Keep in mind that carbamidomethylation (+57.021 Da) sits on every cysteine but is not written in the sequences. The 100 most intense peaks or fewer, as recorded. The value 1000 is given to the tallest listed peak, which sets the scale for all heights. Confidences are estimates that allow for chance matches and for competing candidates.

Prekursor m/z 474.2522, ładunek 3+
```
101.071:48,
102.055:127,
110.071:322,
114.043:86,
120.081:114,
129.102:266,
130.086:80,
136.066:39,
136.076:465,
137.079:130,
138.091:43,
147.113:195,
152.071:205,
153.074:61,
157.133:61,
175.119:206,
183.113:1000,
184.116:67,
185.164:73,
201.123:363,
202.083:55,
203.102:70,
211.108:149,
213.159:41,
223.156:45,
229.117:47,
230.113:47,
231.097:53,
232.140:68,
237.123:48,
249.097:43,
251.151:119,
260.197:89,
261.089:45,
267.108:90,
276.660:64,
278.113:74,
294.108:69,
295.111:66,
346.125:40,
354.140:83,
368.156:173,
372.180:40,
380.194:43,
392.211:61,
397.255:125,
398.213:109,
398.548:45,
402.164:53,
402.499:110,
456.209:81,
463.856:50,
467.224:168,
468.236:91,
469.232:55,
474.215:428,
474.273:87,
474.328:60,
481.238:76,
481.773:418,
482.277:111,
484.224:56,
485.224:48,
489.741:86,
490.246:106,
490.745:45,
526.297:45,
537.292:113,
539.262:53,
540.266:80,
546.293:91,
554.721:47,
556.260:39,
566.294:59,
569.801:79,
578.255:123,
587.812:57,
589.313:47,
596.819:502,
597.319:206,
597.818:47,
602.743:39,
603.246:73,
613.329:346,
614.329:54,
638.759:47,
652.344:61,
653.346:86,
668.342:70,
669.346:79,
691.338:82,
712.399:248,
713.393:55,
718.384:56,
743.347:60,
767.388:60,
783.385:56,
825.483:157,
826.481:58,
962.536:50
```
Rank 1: EVTEHLVSEHLK (confident)
Chemical formula: C62H101N17O21
Error: -0.7 ppm
Backbone bonds with an ion: 10 of 11
Organism: Marchantia polymorpha
Residues whose order the peaks leave open: E1-V2
Assignments: 102.055 a1, 110.071 imm. H, 129.102 y1-H2O, 130.086 y1-NH3, 147.113 y1, 201.123 a2, 211.108 b2-H2O, 229.117 b2, 260.197 y2, 354.140 SEH internal, 368.156 TEH internal, 380.194 EHL internal, 397.255 y3, 398.213 y10^3+, 398.548 y10^3+ iso1, 467.224 VTEH internal, 481.238 TEHL internal, 481.773 y8^2+, 482.277 y8^2+ iso1, 526.297 y4, 537.292 y9-H2O^2+, 546.293 y9^2+, 578.255 b5-H2O, 587.812 y10-H2O^2+, 596.819 y10^2+, 597.319 y10^2+ iso1, 597.818 y10^2+ iso2, 613.329 y5, 614.329 y5 iso1, 691.338 b6-H2O, 712.399 y6, 825.483 y7, 826.481 y7 iso1, 962.536 y8

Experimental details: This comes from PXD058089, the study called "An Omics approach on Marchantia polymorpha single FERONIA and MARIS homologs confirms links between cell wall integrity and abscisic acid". Origin (species): Marchantia polymorpha. Recorded for this sample: run type: fraction series; material: thallus with rhizoids; pooled conditions: Tak-1, Tak-2, Mpfer-1, Mpmri-1; extract: strong cation exchange fractionation; fraction: SCX fraction 8. Proteolysis was carried out with trypsin. Fragmentation: HCD; instrument: Q Exactive Plus.